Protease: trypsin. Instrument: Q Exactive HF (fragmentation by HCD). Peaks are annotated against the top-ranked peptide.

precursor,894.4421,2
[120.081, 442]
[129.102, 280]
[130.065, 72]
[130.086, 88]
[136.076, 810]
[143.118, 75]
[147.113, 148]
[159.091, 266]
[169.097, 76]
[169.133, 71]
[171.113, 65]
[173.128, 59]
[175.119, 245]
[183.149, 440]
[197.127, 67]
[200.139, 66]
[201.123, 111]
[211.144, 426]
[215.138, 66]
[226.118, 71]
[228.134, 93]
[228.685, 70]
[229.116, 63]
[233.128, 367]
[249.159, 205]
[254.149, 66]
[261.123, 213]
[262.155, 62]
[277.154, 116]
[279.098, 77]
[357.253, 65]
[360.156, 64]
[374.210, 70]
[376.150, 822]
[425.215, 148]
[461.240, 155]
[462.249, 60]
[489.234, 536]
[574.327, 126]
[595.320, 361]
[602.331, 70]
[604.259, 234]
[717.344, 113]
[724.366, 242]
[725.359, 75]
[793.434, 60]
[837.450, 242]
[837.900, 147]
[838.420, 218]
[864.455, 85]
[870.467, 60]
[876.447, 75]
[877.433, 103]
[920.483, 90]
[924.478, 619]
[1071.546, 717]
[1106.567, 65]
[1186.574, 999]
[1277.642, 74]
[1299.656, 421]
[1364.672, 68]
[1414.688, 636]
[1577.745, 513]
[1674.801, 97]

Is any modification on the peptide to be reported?
No modifications to list.

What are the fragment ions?
- F immonium, 120.08
- Y immonium, 136.08
- int(GI-CO), 143.12
- int(GI), 171.11
- int(SL-CO), 173.13
- y1+, 175.12
- a2+, 183.15
- int(SL), 201.12
- b2+, 211.14
- int(DI), 229.12
- int(PY-CO), 233.13
- int(IY-CO), 249.16
- int(PY), 261.12
- int(IY), 277.15
- int(YD), 279.10
- b3+, 374.21
- int(PYD), 376.15
- y3+, 425.22
- a4+, 461.24
- b4+, 489.23
- y5+, 595.32
- int(PYDID), 604.26
- b6+, 717.34
- y6+, 724.37
- y7+, 837.45
- y14++, 837.90
- y8+, 924.48
- y9+, 1071.55
- y10+, 1186.57
- y11+, 1299.66
- y12+, 1414.69
- y13+, 1577.75
- y14+, 1674.80

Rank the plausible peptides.
LPYDIDFSLEGIYSR, 0.99

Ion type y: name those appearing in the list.
y1, y3, y5, y6, y7, y8, y9, y10, y11, y12, y13 and y14.

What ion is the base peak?
Assignment for m/z 1186.574: y10+, i.e. the last 10 residues (DFSLEGIYSR), charge 1+.